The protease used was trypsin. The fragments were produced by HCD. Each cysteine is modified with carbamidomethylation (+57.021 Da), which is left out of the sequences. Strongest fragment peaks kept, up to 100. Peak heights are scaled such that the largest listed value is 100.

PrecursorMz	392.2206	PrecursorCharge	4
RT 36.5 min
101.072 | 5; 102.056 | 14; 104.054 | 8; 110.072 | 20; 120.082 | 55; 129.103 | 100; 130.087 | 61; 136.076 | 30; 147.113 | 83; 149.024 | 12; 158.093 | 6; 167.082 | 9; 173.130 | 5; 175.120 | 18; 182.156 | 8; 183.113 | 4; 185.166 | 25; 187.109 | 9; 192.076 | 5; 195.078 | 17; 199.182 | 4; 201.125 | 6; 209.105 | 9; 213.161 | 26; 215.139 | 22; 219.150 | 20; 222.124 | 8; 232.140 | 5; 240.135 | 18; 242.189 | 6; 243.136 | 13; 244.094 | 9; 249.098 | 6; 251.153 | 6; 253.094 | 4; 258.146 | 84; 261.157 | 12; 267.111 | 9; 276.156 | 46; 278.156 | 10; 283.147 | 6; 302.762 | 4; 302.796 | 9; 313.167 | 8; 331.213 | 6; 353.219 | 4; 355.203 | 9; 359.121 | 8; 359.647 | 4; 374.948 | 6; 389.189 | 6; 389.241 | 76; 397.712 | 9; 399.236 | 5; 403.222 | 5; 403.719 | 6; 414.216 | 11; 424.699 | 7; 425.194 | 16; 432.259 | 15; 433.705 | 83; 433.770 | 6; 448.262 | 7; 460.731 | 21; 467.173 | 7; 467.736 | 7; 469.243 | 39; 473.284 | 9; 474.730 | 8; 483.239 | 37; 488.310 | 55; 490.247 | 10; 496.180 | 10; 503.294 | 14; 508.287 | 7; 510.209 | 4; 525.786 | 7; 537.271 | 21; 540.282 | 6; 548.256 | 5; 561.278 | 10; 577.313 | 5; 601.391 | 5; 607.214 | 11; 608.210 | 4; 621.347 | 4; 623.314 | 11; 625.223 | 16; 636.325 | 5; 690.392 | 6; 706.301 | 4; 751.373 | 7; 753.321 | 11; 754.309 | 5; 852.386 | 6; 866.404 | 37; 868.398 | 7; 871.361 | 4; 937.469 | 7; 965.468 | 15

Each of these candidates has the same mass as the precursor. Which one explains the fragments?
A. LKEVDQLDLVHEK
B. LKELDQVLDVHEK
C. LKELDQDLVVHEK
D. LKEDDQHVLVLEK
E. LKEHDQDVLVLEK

E, i.e. LKEHDQDVLVLEK. b and y ions matched in the spectrum: 3 for A, 3 for B, 3 for C, 10 for D and 13 for E.

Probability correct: 0.99
Peak annotations: y1+ +K = 147.11 | y2+ +E = 276.16 | y3+ +L = 389.24 | y4+ +V = 488.31 | y5+ +L = 601.39 | b2+ +LK = 242.19 | b4+ +EH = 508.29 | b5+ +D = 623.31 | b6+ +Q = 751.37 | b7+ +D = 866.40 | b7++ = 433.71 | b8+ +V = 965.47 | b8++ = 483.24 | y1-H2O+ = 129.10 | y1-NH3+ = 130.09 | y2-H2O+ = 258.15 | b3-H2O+ = 353.22 | b7-H2O++ = 424.70 | b7-NH3++ = 425.19 | b8-NH3++ = 474.73 | int(VL-CO) = 185.17 | int(VL) = 213.16 | int(LE-CO) = 215.14 | int(LE) = 243.14 | int(DQ) = 244.09 | int(EH-H2O) = 249.10 | int(HD) = 253.09 | int(EH) = 267.11 | int(DQD) = 359.12 | int(HDQD) = 496.18 | imm(Q) = 101.07 | imm(E) = 102.06 | imm(H) = 110.07